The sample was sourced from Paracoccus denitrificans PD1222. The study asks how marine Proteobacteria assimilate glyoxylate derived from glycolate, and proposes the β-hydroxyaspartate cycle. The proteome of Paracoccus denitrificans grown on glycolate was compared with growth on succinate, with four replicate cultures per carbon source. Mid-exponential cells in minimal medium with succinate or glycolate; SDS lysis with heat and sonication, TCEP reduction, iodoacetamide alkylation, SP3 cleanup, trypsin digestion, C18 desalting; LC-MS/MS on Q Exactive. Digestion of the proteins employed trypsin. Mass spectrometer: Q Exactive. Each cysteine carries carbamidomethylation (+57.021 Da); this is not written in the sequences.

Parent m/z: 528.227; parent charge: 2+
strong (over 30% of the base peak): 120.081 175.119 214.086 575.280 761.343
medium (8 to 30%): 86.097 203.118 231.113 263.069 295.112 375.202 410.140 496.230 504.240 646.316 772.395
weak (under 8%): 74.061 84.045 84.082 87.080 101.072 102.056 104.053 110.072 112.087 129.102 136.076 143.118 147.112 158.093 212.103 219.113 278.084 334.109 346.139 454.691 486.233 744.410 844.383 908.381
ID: FM(ox)DAAEAER (confidence 0.99)
PTMs: oxidation on M2; Theoretical neutral mass: 1054.4390 Da; Matched intensity: 66%; Bonds covered: 7 of 8; Protein: enoyl-CoA hydratase (Pden_4513, A1BAN3); Location: 165-173; Observed mass: 1054.439 Da
Peak identities: 84.045 [immonium E-H2O], 102.056 [immonium E], 104.053 [immonium M], 112.087 [immonium R-NH3], 120.081 [immonium F], 158.093 [y1-NH3], 175.119 [y1], 231.113 [b2-CH4SO], 263.069 [int M(ox)D], 295.112 [b2], 334.109 [int M(ox)DA], 346.139 [b3-CH4SO], 375.202 [y3], 410.140 [b3], 454.691 [y8 2+], 486.233 [y4-H2O], 496.230 [p-CH4SO 2+], 504.240 [y4], 575.280 [y5], 646.316 [y6], 761.343 [y7], 844.383 [y8-CH4SO], 908.381 [y8]